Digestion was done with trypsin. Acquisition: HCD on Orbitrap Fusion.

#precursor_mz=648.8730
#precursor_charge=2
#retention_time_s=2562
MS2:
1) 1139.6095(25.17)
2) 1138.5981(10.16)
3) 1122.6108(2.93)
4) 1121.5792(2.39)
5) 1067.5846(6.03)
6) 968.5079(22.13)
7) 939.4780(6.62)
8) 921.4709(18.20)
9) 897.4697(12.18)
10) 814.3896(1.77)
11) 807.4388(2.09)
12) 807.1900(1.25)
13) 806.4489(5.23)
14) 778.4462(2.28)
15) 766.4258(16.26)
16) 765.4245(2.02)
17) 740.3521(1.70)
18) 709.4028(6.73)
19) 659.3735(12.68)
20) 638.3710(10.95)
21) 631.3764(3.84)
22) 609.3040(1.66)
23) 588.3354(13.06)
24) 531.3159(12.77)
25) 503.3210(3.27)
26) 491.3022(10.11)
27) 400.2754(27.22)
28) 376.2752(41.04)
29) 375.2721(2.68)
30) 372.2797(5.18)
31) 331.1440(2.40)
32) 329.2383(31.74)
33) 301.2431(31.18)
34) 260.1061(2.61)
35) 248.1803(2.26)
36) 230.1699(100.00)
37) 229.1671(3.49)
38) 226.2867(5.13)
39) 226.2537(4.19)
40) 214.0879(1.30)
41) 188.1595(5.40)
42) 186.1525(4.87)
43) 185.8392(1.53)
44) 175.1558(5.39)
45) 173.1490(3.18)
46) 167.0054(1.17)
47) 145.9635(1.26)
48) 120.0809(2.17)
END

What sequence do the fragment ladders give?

The precursor ion (m/z 648.8730, charge 2+) has a neutral mass of 1295.731 Da.

The y-ion series, read from the C-terminus, with a start of 19.018 (water plus a proton):
y1 376.2752: +357.2574 = K(+229.16)
y2 491.3022: +115.0270 = D
y3 638.3710: +147.0688 = F
y4 709.4028: +71.0318 = A
y5 766.4258: +57.0230 = G
y6 897.4697: +131.0439 = M
y7 968.5079: +71.0382 = A
The gap from the last y ion to the whole peptide (MH+) is 328.23, which corresponds to V with the terminal +229.16

b series from the N-terminal end, starting value H+ (1.007):
b1 329.2383: +328.2310 = V with the terminal +229.16
b2 400.2754: +71.0371 = A
b3 531.3159: +131.0405 = M
b4 588.3354: +57.0195 = G
b5 659.3735: +71.0381 = A
b6 806.4489: +147.0754 = F
b7 921.4709: +115.0220 = D
From the final b ion to the whole peptide (MH+ minus water): 357.26 = K(+229.16)

Matched to [TMT6plex]-VAMGAFDK[TMT6plex], 1295.731 Da calc.

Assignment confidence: 0.99
Peak annotations: 120.0809: immonium F | 230.1699: whole tag | 260.1061: internal AMG | 301.2431: a1 | 329.2383: b1 | 331.1440: internal AMGA | 372.2797: a2 | 376.2752: y1 | 400.2754: b2 | 491.3022: y2 | 503.3210: a3 | 531.3159: b3 | 588.3354: b4 | 631.3764: a5 | 638.3710: y3 | 659.3735: b5 | 709.4028: y4 | 766.4258: y5 | 778.4462: a6 | 806.4489: b6 | 897.4697: y6 | 921.4709: b7 | 968.5079: y7